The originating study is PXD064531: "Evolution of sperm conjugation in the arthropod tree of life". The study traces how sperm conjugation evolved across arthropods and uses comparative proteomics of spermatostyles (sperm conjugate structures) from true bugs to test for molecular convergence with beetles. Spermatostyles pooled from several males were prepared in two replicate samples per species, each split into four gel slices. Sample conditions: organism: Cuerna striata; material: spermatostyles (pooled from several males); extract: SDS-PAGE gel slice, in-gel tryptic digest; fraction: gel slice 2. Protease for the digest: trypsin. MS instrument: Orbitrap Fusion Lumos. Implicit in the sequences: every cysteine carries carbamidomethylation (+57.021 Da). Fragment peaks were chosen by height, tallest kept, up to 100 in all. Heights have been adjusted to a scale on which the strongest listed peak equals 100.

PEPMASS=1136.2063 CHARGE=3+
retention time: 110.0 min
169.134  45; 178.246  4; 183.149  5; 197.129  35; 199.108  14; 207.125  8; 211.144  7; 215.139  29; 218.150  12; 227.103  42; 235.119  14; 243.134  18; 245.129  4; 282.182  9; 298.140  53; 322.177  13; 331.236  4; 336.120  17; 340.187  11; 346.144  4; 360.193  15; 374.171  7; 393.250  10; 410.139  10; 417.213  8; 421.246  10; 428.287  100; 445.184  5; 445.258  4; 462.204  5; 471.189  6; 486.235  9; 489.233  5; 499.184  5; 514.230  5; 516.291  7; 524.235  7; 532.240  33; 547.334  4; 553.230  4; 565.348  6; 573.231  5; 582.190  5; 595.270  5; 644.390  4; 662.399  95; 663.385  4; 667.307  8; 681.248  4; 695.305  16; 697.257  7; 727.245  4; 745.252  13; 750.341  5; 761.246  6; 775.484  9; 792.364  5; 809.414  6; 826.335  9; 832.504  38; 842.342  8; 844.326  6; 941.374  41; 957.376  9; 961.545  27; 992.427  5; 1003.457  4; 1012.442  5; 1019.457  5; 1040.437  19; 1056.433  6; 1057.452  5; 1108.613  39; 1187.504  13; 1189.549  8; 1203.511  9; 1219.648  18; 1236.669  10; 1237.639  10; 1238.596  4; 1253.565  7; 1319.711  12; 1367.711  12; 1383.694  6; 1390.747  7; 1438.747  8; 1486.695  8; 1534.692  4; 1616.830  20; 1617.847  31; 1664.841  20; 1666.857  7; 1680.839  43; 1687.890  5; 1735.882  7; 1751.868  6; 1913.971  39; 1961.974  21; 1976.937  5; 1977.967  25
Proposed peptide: ELPVYGDYM[+15.9949]DVFPEAPEAMQFEGLPHPLAK (confidence 98%)
Mods: oxidation on M9 | Precursor error: +1.0 ppm | Matched intensity: 49% | Backbone bonds with an ion: 17 of 29 | Protein: Uncharacterized protein (g.14810, A0A1B6EMM2) | Residues: 86-115 | Measured neutral mass: 3405.597 Da
Peak labels: a2 215.139 | y2 218.150 | b2 243.134 | int(PLA) 282.182 | int(PEA) 298.140 | b3-H2O 322.177 | y3 331.236 | int(YGD) 336.120 | b3 340.187 | int(PVY) 360.193 | int(FPE) 374.171 | int(PVYG) 417.213 | b4-H2O 421.246 | y4 428.287 | int(LPHP) 445.258 | int(YGDY) 499.184 | int(PHPLA) 516.291 | int(PEAPE) 524.235 | int(PVYGD) 532.240 | y5 565.348 | int(PEAPEA) 595.270 | y6 662.399 | int(PVYGDY) 695.305 | y7 775.484 | y8 832.504 | y9 961.545 | y10 1108.613 | y11-NH3 1219.648 | y11 1236.669 | y12 1367.711 | y13 1438.747 | y15 1664.841 | y16 1735.882 | y18 1961.974